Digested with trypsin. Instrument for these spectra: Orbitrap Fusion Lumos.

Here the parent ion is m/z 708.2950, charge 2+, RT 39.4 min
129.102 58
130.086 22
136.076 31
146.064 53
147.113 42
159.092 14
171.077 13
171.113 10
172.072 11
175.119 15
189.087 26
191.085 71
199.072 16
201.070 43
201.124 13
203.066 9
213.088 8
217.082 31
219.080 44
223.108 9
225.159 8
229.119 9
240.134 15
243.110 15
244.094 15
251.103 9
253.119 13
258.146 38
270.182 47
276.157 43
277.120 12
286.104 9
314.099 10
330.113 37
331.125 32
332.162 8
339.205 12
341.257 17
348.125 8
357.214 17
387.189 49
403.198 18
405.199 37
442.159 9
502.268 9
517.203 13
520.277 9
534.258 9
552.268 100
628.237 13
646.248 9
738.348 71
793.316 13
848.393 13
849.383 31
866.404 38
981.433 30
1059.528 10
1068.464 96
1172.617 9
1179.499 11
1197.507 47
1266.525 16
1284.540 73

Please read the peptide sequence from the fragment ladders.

The precursor, m/z 708.2950 with charge state 2+, has neutral mass 1414.575 Da.

The y series is read from the C-terminus and starts from water plus a proton (19.018):
y1 147.113: +128.095 = K
y2 276.157: +129.044 = E
y3 405.199: +129.042 = E
y4 552.268: +147.069 = F
y5 738.348: +186.080 = W
y6 866.404: +128.056 = Q
y7 981.433: +115.029 = D
y8 1068.464: +87.031 = S
y9 1197.507: +129.043 = E
y10 1284.540: +87.033 = S
From the end of the y ladder to the whole peptide (MH+): 131.04 = M

With a proton (1.007) as the starting point, the b ladder from the N-terminus reads:
b2 219.080: +218.073 = a gap that fits A + M(+15.99), or M + S (order open)
b3 348.125: +129.045 = E

The matched sequence, MSESDQWFEEK, has a theoretical mass of 1414.571 Da.

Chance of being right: 99%
Assigned peaks: y1-H2O = 129.102, y1-NH3 = 130.086, y1 = 147.113, imm. W = 159.092, int(SE-CO) = 189.087, a2 = 191.085, int(SE-H2O) = 199.072, b2-H2O = 201.070, int(SD) = 203.066, int(SE) = 217.082, b2 = 219.080, int(DQ) = 244.094, y2-H2O = 258.146, y2 = 276.157, int(FE) = 277.120, b3-H2O = 330.113, int(SDQ) = 331.125, b3 = 348.125, y3-H2O = 387.189, y3 = 405.199, int(SDQW) = 517.203, y4-H2O = 534.258, y4 = 552.268, y5 = 738.348, y6-H2O = 848.393, y6-NH3 = 849.383, y6 = 866.404, y7 = 981.433, y8 = 1068.464, y9-H2O = 1179.499, y9 = 1197.507, y10-H2O = 1266.525, y10 = 1284.540